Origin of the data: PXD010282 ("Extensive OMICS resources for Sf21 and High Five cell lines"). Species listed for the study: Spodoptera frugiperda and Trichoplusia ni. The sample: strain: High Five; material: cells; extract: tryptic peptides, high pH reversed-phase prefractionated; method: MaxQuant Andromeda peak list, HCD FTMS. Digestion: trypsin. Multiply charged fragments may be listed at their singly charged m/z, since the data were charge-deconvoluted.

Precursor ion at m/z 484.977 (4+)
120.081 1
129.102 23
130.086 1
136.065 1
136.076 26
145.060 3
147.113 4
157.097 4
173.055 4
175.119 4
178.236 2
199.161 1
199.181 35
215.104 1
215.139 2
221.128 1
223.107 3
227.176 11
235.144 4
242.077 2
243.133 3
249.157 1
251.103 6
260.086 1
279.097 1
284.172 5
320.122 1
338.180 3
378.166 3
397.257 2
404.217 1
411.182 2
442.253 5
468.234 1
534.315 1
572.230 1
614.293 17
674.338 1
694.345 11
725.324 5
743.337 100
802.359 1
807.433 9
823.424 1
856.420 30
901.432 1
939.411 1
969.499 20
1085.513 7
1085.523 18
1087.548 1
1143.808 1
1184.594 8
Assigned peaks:
y1: 147.113
y2: 284.172
y3: 397.257
y4: 534.315
y5: 694.345
y6: 807.433
y6^2: 404.217
y8: 1085.523
y9: 1184.594
y10^2: 674.338
b2: 157.097
y1-NH3: 130.086
b7-H2O: 572.230
a2: 129.102
int. DGS-H2O: 242.077
int. DGS: 260.086
int. YVD: 378.166
int. LC[+57.0215]H: 411.182
imm. Y: 136.076
Call: GVDGSSSYVDYLC[+57.0215]HIHK [0.99]
Modifications: carbamidomethylation on C13; Calculated monoisotopic mass: 1935.8785 Da; Bond coverage: 10 of 16; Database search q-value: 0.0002; Precursor neutral mass: 1935.879 Da